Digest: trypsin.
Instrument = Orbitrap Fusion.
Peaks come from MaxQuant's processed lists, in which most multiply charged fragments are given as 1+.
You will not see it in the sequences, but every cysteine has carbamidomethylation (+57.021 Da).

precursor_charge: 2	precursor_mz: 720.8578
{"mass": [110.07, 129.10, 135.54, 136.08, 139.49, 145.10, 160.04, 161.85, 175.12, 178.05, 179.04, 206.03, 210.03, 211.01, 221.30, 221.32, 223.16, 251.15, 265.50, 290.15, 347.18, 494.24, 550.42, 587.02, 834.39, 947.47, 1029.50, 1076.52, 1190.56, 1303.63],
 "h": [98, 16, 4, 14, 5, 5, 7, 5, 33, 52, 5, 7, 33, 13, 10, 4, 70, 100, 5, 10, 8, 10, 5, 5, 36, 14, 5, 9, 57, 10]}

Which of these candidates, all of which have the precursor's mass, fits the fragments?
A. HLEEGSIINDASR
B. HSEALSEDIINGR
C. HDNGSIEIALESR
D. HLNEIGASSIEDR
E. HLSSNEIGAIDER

D. Matched b and y ions by option: 4 for A, 2 for B, 2 for C, 8 for D and 4 for E.

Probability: 0.99
Matched peaks:
ion	m/z
H immonium	110.07
y1	175.12
a2	223.16
b2	251.15
y2	290.15
b3-18	347.18
b4	494.24
y8	834.39
y9	947.47
y10	1076.52
y11	1190.56